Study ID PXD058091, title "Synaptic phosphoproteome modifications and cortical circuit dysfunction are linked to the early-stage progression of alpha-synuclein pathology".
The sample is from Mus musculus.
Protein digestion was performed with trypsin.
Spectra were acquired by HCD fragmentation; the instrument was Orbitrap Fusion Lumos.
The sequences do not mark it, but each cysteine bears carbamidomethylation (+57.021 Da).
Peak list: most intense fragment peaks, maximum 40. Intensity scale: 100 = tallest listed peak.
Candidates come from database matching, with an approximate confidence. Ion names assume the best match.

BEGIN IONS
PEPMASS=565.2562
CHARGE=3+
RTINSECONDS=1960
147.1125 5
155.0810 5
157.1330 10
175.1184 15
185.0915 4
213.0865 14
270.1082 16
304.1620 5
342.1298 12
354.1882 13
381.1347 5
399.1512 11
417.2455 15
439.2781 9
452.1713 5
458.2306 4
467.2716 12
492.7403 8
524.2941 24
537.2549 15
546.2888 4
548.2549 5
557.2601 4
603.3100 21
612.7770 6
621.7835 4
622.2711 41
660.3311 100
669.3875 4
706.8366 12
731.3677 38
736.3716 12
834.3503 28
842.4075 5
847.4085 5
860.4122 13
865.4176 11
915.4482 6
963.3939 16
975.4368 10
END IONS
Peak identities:
175.1184: y1
304.1620: y2
417.2455: y3
546.2888: y4
603.3100: y5
660.3311: y6
731.3677: y7
860.4122: y8
975.4368: y9
622.2711: b6
834.3503: b8
963.3939: b9
842.4075: y8-H2O
354.1882: b4-H3PO4
467.2716: b5-H3PO4
524.2941: b6-H3PO4
736.3716: b8-H3PO4
865.4176: b9-H3PO4
155.0810: int GP
185.0915: int PD-CO
213.0865: int PD
270.1082: int GPD
342.1298: int PDE
399.1512: int GPDE
Best hit: RGS(+79.97)ALGPDEAGGELER
Reliability: firm, 99%
Mods: phosphorylation on S3 | Chemical formula: C65H109N22O29P | Precursor mass error: -0.0 ppm | Bond coverage: 10 of 15 | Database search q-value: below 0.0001 | Order not shown by the fragments: R1-G6